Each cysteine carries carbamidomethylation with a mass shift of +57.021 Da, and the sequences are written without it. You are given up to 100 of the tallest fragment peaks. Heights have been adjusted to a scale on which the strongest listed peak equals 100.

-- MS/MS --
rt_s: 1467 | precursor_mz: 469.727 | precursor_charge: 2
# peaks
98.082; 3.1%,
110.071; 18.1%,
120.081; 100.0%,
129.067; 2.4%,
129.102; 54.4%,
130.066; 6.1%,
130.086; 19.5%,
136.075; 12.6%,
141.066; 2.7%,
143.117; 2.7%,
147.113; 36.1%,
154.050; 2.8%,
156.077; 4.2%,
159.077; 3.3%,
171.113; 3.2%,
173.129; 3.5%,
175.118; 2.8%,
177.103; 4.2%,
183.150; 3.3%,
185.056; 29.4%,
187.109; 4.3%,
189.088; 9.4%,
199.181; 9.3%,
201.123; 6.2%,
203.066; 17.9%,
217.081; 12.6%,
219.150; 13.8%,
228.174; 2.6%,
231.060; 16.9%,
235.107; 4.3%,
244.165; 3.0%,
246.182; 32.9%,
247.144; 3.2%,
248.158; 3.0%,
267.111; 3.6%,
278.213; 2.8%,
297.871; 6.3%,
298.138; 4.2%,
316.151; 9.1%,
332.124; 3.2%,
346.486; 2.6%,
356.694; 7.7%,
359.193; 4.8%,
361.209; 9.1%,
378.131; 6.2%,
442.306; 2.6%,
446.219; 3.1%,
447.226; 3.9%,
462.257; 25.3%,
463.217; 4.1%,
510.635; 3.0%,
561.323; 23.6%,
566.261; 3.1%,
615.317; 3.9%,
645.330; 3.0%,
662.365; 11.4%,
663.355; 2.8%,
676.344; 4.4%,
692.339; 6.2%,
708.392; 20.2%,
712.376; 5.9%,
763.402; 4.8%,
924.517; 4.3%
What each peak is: [(147.113, "y(1)"), (246.182, "y(2)"), (361.209, "y(3)"), (462.257, "y(4)"), (561.323, "y(5)"), (708.392, "y(6)"), (231.060, "b(2)"), (378.131, "b(3)"), (129.102, "y(1)-H2O"), (130.086, "y(1)-NH3"), (203.066, "a(2)"), (173.129, "int. VT-CO"), (189.088, "int. TD-CO"), (201.123, "int. VT"), (217.081, "int. TD"), (219.150, "int. FV-CO"), (247.144, "int. FV"), (298.138, "int. VTD-H2O"), (316.151, "int. VTD"), (463.217, "int. DFVT"), (120.081, "imm F")]
Interpretation: DDFVTDVK (secure, 99%)
Modifications: none; Formula: C41H63N9O16; Matched intensity: 66%; Bond coverage: 6 of 7

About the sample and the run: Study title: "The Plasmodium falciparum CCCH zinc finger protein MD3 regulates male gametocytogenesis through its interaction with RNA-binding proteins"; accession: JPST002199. Conditions of this sample: organism: Plasmodium falciparum. Enzymatic digestion was performed using trypsin. The data were collected using HCD fragmentation.